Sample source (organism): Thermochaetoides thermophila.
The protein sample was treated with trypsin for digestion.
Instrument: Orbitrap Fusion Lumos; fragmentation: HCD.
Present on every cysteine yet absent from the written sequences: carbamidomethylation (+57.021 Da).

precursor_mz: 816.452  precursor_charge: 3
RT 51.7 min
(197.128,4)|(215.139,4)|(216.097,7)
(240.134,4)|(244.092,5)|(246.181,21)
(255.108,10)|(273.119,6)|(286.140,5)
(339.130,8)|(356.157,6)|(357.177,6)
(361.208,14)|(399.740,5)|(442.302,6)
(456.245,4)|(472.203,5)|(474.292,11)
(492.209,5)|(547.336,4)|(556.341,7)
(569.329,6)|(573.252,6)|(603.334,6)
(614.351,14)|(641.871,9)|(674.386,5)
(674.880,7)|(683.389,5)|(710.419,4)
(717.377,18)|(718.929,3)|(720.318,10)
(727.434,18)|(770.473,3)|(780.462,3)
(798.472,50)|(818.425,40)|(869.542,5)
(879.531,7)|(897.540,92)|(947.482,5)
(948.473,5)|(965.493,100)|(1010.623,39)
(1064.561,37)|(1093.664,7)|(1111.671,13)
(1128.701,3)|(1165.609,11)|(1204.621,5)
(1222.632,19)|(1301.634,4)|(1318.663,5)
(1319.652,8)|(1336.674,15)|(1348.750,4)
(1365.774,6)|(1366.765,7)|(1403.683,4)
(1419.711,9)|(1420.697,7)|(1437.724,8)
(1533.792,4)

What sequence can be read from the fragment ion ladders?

The 3+ precursor at m/z 816.452 corresponds to a neutral mass of 2446.334 Da.

For the y series, read from the C-terminus and start from water plus a proton (19.018):
y2 246.181: +227.163 = possibly K + V
y3 361.208: +115.027 = D
y4 474.292: +113.084 = L/I
y5 603.334: +129.042 = E
y6 717.377: +114.043 = N
y7 818.425: +101.048 = T
y8 965.493: +147.068 = F
y9 1064.561: +99.068 = V
y10 1165.609: +101.048 = T
y11 1222.632: +57.023 = G
y12 1336.674: +114.042 = N
y13 1437.724: +101.050 = T
Gap between the last y ion and the whole peptide (MH+): 1009.62 = a gap, left open

For the b series, read from the N-terminus and start from a proton (1.007):
b 442.302: +441.295 = a gap, left open
b 614.351: +172.049 = possibly D + G
b 727.434: +113.083 = L/I
b 798.472: +71.038 = A
b 897.540: +99.068 = V
b 1010.623: +113.083 = L/I
b 1111.671: +101.048 = T

What the steps support is {441.295}{172.049}LAVLTNGTVFTNELD{227.163}; they leave the rest open. L stands for leucine or isoleucine, which have the same mass.

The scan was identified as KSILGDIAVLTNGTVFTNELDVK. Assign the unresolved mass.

- KSIL: calculated 441.295, observed 441.295
- GD: calculated 172.048, observed 172.049
- VK: calculated 227.163, observed 227.163
Whole peptide: calculated 2446.332 Da, measured 2446.334.

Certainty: almost certain
Peak identities: 246.181: y2 +VK | 361.208: y3 +D | 474.292: y4 +L | 603.334: y5 +E | 717.377: y6 +N | 818.425: y7 +T | 965.493: y8 +F | 1064.561: y9 +V | 1165.609: y10 +T | 1222.632: y11 +G | 1336.674: y12 +N | 1437.724: y13 +T | 442.302: b4 | 614.351: b6 +GD | 727.434: b7 +I | 798.472: b8 +A | 399.740: b8(2+) | 897.540: b9 +V | 1010.623: b10 +L | 1111.671: b11 +T | 556.341: b11(2+) | 641.871: b13(2+) +NG | 947.482: y8-H2O | 948.473: y8-NH3 | 1204.621: y11-H2O | 1318.663: y12-H2O | 1319.652: y12-NH3 | 1419.711: y13-H2O | 1420.697: y13-NH3 | 1533.792: y14-NH3 | 780.462: b8-H2O | 879.531: b9-H2O | 1093.664: b11-H2O | 547.336: b11-H2O(2+) | 1365.774: b14-H2O | 1366.765: b14-NH3 | 683.389: b14-H2O(2+) | 770.473: a8 | 869.542: a9 | 197.128: LT-H2O internal | 215.139: LT internal | 216.097: TN internal | 244.092: NE internal | 255.108: TNG-H2O internal | 273.119: TNG internal | 286.140: LGD internal | 357.177: NEL internal | 472.203: NELD internal | 492.209: FTNE internal